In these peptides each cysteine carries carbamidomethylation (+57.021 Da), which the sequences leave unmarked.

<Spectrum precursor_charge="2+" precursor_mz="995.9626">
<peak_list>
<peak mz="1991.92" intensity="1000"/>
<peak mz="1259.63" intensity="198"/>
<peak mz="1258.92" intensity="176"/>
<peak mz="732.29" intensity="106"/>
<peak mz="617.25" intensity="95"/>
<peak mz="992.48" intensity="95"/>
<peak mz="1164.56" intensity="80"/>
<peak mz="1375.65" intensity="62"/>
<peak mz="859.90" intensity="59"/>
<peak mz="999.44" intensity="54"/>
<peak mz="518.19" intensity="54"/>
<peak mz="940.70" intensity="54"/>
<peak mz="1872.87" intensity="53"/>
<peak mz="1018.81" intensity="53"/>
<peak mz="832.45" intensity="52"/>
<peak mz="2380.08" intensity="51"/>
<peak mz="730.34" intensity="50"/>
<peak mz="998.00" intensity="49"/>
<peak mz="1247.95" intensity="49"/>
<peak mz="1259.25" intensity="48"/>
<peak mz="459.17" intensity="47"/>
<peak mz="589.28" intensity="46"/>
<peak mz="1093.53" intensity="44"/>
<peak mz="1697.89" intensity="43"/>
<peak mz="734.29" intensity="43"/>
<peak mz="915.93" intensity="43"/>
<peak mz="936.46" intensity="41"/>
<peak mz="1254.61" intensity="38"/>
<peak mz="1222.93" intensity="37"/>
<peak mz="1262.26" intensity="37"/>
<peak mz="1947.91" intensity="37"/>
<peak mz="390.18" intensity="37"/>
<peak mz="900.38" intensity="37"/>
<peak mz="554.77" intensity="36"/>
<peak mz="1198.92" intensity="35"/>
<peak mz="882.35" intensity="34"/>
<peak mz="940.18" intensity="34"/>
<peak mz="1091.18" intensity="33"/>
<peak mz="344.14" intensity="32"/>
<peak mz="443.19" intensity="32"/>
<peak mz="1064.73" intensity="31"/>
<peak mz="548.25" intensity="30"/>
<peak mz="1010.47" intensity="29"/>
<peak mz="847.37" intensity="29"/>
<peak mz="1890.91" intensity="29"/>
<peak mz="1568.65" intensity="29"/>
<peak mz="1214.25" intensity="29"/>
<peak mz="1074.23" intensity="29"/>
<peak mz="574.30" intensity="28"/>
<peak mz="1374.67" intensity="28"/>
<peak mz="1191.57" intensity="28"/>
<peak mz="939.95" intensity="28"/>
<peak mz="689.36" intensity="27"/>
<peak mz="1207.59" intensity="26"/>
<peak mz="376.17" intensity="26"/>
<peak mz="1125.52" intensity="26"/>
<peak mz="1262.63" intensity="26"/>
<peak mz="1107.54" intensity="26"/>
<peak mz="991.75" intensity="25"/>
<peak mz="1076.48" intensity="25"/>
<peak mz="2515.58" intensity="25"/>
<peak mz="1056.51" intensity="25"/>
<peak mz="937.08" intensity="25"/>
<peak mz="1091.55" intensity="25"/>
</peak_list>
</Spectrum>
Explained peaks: 832.45 -> y7 | 992.48 -> y8 | 1091.55 -> y9 | 1259.63 -> y11 | 1374.67 -> y12 | 518.19 -> b4 | 617.25 -> b5 | 732.29 -> b6 | 900.38 -> b8 | 999.44 -> b9 | 882.35 -> b8-H2O
Candidate sequences:
- SWEDVDPAVCSLDEQLK: probable
PTMs: only the fixed ones; Theoretical neutral mass: 1989.8990 Da; Precursor mass error: +5.9 ppm; Protein match: Microtubule-associated protein 1S (Map1s, Q8C052); Position in protein: 45-61; Taxon: Mus musculus; Order not shown by the fragments: S1-D4, P7-A8, S11-K17

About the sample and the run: The origin of the sample is Mus musculus. The sample: material: sperm from caudal epididymis; time: 8 weeks old; multiplexed genotypes: Tmem232 knockout and wild type. Proteolysis: trypsin. The instrument in this experiment was timsTOF Pro. Peaks come from MaxQuant's processed lists, in which most multiply charged fragments are given as 1+.